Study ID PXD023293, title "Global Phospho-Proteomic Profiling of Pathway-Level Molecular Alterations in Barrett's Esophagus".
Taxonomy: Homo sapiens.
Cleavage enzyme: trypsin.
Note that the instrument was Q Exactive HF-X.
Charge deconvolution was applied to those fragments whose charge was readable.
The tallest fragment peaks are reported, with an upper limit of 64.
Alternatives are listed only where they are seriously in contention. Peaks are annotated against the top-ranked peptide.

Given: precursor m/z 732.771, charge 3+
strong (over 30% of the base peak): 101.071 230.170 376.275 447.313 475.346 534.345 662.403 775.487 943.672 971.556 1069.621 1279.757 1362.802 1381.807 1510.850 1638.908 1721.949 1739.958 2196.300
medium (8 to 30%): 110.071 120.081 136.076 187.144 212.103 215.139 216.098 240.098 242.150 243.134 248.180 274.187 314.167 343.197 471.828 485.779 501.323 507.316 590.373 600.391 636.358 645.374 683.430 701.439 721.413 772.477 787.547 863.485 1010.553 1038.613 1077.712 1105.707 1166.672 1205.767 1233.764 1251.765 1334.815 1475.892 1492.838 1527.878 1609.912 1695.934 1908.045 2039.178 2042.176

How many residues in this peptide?
12 residues long.

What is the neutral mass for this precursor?
2195.291 Da, found by subtracting 1.00728 from the m/z and multiplying the difference by 3.

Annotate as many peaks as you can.
376.275 (y(1) +K[+229.1629]), 475.346 (y(2) +V), 590.373 (y(3) +N[+0.9840]), 721.413 (y(4) +M), 471.828 (b(4)++), 1105.707 (b(5) +Y), 1233.764 (b(6) +Q), 1362.802 (b(7) +E), 1475.892 (b(8) +L), 1721.949 (b(10) +MN[+0.9840]), 1077.712 (a(5)), 1205.767 (a(6)), 1334.815 (a(7)), 2196.300 (parent), 600.391 (int(LK[+229.1629]E)), 101.071 (immonium Q), 136.076 (immonium Y), 230.170 (tag ion)

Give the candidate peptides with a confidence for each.
[+229.1629]-LLK[+229.1629]EYQELMN[+0.9840]VK[+229.1629]
Confidence in the match: confident, 99%

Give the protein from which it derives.
Keratin, type II cytoskeletal 6A (KRT6A, P02538), residues 444 to 455; the same sequence is also encoded elsewhere (other genes: 2).

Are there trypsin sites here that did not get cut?
1, C-terminal to K3.

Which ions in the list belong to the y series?
y1, y2, y3 and y4.